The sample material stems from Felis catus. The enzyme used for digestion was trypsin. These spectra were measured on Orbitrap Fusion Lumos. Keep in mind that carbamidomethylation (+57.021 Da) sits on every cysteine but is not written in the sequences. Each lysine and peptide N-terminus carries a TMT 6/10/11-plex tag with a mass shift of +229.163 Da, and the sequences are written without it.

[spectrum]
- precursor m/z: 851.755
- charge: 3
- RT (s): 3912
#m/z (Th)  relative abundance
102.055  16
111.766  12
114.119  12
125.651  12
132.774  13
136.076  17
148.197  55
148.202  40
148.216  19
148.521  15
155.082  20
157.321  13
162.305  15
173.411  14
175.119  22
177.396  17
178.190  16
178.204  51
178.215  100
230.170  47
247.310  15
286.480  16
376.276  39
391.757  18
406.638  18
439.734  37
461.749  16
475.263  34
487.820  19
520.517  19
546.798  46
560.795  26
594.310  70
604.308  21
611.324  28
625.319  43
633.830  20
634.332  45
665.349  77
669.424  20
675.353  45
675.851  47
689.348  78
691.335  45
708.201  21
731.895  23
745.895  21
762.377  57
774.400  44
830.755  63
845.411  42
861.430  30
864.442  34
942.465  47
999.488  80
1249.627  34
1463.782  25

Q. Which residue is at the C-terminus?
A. R, that is, arginine.

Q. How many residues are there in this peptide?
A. Residue count: 20.

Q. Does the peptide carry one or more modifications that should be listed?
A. The answer is yes: oxidation on M13.

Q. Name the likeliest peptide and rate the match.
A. AYREELEEQLGPM[Oxidation]ASETQAR
Match confidence: 0.99

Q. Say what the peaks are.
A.
* 999.488 = y10-CH4SO+
* 689.348 = b9++
* 762.377 = y7+
* 230.170 = tag ion
* 942.465 = y9-CH4SO+
* 691.335 = y6+
* 774.400 = b11++
* 625.319 = b8++
* 845.411 = y8-CH4SO+
* 439.734 = b5++
* 475.263 = y4+
* 1249.627 = b8+
* 861.430 = b5-NH3+
* 560.795 = b7++
* 175.119 = y1+
* 745.895 = b10++
* 604.308 = y5+
* 136.076 = immonium Y
* 102.055 = immonium E

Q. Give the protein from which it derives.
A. Apolipoprotein E (NOP53, A0ABI7Y5R7), residues 304 to 323.

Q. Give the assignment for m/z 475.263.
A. The peak at m/z 475.263 is assigned to y4+, which represents the last 4 residues (TQAR), charge 1+.

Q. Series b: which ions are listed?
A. b5, b7, b8, b9, b10 and b11.

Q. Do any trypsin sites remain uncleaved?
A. No cut occurred after R3, so the count is 1.